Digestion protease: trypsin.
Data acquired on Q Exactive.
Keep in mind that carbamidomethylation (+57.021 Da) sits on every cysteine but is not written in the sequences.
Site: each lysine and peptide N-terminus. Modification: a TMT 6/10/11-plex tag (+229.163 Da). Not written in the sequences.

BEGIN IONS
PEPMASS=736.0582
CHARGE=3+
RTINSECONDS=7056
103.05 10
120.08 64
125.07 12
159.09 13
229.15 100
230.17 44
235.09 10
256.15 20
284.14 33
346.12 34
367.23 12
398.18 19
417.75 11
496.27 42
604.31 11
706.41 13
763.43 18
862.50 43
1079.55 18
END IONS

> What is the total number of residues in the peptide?
Residue count: 17.

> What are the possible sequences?
HEPIGVCGQIIPWNFPL (high, 99%)

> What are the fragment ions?
F immonium	120.08
W immonium	159.09
y2	229.15
cleaved tag	230.17
internal-PW-CO	256.15
internal-PW	284.14
internal-CGQ	346.12
b1	367.23
internal-PWN	398.18
b2	496.27
b9 2+	604.31
b4	706.41
b5	763.43
b6	862.50
b8	1079.55

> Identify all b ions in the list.
b1, b2, b4, b5, b6, b8 and b9.

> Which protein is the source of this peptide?
Retinal dehydrogenase 2 (aldh1a2, Q90XS8), residues 174 to 190 (shared; other genes: 2).

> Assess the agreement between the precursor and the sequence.
The m/z should be 736.0609 in theory, so the error is -3.6 ppm.